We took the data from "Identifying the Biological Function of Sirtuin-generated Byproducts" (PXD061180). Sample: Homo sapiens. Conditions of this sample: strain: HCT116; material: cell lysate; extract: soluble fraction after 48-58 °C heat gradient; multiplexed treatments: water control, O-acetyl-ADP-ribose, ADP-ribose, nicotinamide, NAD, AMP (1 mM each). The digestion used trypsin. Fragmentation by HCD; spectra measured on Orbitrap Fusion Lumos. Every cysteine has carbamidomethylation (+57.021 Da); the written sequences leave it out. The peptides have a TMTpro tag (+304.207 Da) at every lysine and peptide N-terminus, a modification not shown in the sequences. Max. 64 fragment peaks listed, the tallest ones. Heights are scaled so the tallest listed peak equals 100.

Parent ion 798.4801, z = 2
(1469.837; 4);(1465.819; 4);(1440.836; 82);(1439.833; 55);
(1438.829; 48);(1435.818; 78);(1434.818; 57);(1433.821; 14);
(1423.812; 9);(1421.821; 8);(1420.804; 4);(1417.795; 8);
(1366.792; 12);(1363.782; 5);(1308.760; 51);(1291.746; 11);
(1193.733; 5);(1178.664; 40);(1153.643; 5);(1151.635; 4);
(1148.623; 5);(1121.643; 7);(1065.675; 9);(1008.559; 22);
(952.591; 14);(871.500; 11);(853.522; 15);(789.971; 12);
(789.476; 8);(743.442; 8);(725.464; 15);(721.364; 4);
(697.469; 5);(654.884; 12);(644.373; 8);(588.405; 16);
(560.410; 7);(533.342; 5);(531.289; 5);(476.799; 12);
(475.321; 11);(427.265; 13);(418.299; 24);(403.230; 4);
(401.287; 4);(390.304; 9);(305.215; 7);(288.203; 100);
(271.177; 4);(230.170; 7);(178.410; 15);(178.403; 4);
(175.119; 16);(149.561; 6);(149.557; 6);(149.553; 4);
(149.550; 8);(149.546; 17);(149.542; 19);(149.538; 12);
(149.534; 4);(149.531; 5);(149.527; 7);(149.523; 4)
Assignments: 175.119 y1 +R; 288.203 y2 +L; 403.230 y3 +D; 531.289 y4 +Q; 644.373 y5 +L; 743.442 y6 +V; 871.500 y7 +Q; 1008.559 y8 +H; 1121.643 y9 +L; 1178.664 y10 +G; 418.299 b1 +L; 475.321 b2 +G; 588.405 b3 +L; 725.464 b4 +H; 853.522 b5 +Q; 427.265 b5++; 952.591 b6 +V; 476.799 b6++; 1065.675 b7 +L; 533.342 b7++; 1193.733 b8 +Q; 1308.760 b9 +D; 654.884 b9++; 271.177 y2-NH3; 390.304 a1; 560.410 a3; 697.469 a4; 789.476 prec-H2O++; 789.971 prec-NH3++; 305.215 whole tag
Rank 1: LGLHQVLQDLR (very high, 99%)
Calculated monoisotopic mass: 1594.9480 Da
Mass error: -1.5 ppm
Bond coverage: 10 of 10
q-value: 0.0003
Protein: Protein diaphanous homolog 1 (DIAPH1, O60610)
Protein positions: 341-351
Protein's organism: Homo sapiens
Precursor neutral mass: 1594.946 Da